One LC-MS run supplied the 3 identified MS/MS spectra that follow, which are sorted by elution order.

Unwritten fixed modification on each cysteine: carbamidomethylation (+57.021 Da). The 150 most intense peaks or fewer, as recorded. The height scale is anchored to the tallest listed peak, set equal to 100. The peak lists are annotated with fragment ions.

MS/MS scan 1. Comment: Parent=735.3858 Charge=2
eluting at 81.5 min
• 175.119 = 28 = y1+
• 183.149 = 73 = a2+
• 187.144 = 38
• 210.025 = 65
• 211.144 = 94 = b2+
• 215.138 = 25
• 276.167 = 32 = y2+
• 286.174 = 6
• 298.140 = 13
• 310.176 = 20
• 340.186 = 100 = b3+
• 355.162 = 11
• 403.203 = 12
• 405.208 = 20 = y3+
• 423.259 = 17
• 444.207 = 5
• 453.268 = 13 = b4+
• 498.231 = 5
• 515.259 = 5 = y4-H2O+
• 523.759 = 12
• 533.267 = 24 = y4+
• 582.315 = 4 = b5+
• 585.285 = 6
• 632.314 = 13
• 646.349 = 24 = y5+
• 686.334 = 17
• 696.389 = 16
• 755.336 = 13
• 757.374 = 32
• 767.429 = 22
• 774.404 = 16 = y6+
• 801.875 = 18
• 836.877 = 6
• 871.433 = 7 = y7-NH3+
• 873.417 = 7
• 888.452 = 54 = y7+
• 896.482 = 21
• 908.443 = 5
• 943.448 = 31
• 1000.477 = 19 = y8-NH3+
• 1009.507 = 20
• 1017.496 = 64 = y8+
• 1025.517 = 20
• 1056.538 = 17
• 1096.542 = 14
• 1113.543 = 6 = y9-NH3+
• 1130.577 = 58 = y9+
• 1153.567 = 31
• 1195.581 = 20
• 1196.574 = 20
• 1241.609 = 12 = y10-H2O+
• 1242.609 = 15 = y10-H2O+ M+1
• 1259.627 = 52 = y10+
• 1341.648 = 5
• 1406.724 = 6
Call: [Delta:H(2)C(2)]-IAELENQLQETR (85%)
Organism: Salmo salar

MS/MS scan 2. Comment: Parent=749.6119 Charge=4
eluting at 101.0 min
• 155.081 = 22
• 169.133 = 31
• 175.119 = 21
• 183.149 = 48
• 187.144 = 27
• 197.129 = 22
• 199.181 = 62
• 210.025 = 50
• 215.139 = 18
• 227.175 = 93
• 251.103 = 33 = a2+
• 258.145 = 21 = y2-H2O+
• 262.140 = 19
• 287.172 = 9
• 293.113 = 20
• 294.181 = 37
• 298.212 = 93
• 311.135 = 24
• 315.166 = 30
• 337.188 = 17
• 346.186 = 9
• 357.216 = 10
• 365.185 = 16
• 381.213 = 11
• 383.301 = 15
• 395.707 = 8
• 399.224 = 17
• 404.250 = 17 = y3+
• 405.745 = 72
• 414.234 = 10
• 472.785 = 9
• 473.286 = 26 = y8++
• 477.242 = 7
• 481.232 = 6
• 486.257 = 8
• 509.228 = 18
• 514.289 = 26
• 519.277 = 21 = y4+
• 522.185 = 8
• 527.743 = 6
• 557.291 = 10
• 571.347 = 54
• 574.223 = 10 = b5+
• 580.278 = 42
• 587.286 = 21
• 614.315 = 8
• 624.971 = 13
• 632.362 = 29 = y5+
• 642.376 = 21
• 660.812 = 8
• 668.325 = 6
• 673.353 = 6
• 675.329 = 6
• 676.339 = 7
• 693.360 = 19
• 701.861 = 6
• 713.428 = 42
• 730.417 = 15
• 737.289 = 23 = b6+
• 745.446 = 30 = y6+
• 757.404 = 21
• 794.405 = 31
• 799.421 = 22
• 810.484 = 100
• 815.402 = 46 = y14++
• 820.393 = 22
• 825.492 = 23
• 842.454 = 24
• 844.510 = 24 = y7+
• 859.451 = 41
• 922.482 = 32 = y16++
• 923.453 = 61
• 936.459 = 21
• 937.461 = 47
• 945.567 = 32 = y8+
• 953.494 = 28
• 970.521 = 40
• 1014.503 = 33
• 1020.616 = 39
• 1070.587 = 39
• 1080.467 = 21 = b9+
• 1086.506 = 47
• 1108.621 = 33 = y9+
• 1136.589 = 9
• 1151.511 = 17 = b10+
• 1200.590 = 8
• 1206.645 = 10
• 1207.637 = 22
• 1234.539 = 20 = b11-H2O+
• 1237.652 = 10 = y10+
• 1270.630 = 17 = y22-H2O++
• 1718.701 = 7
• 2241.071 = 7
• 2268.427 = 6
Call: DYGTHYITEATLGGDYEYTVILDKEK as its M+1 isotope (99%)
Organism: Salmo salar

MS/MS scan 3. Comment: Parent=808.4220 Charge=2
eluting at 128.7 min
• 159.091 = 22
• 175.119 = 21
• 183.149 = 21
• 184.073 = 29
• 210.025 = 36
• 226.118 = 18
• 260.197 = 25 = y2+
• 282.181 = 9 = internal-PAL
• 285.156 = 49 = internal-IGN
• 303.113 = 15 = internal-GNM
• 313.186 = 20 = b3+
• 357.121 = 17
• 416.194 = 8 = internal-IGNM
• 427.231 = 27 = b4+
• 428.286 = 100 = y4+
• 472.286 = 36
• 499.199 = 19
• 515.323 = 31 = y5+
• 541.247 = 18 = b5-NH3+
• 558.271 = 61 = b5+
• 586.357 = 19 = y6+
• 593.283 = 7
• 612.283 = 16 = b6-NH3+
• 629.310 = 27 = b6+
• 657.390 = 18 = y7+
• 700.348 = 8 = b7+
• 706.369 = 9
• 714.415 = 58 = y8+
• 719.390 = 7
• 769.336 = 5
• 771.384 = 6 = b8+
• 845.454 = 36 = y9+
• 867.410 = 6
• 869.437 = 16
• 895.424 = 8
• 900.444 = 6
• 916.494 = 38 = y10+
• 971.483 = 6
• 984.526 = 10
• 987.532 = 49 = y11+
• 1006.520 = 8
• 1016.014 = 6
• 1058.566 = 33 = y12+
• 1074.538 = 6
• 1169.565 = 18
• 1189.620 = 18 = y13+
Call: [Carbamyl]-VIGNMAAAMGAASPALK (90%)

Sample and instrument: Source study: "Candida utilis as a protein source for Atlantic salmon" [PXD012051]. Organism: Salmo salar. Experimental condition: material: blood plasma. Proteins were subjected to digestion with trypsin. Measured on Q Exactive.